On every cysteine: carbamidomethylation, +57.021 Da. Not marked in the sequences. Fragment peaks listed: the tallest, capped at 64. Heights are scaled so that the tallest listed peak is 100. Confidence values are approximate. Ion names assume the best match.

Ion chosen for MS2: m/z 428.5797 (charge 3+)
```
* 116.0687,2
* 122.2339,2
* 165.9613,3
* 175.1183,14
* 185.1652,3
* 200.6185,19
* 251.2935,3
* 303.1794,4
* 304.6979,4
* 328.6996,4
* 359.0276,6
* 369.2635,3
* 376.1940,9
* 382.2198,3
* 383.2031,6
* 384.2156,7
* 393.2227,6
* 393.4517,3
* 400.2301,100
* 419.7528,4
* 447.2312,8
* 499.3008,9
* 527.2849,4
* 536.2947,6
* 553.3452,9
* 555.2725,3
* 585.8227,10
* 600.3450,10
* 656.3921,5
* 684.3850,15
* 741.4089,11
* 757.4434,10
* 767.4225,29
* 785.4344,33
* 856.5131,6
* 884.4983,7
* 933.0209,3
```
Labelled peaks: 175.1183 (y1) | 185.1652 (a2) | 200.6185 (y3 2+) | 303.1794 (y2) | 369.2635 (b3) | 382.2198 (y3-H2O) | 383.2031 (y3-NH3) | 384.2156 (b7-H2O 2+) | 393.2227 (b7 2+) | 400.2301 (y3) | 499.3008 (y4) | 527.2849 (y9-H2O 2+) | 536.2947 (y9 2+) | 553.3452 (b5) | 585.8227 (y10 2+) | 600.3450 (y5) | 656.3921 (a6) | 684.3850 (b6) | 757.4434 (a7) | 767.4225 (b7-H2O) | 785.4344 (b7) | 884.4983 (b8)
Potential peptides:
1. LVRPSMTVPQR, probability 99%
Modified residues: none
Calculated mass: 1282.7180 Da
Error: -0.5 ppm
Bonds covered: 9 of 10
Protein's organism: Ferrimicrobium acidiphilum
Precursor neutral mass: 1282.717 Da
Residues the ladder does not order: P4-S5

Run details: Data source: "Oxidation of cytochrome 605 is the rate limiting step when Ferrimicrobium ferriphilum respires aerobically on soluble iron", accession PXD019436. Derived from Ferrimicrobium acidiphilum DSM 19497. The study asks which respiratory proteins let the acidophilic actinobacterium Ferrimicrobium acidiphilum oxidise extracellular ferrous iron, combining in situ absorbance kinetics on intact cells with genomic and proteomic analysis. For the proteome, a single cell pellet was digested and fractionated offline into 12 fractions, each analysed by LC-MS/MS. Cells lysed in 1% SDS with sonication, reduced with TCEP, alkylated with iodoacetamide, chloroform-methanol precipitated, trypsin digested, SepPak cleaned, basic reverse phase fractionated into 12 fractions; nano C18 LC on Orbitrap Fusion, DDA HCD. Sample conditions: strain: DSM 19497; material: cells. Enzyme used for proteolysis: trypsin. Acquisition: HCD on Orbitrap Fusion.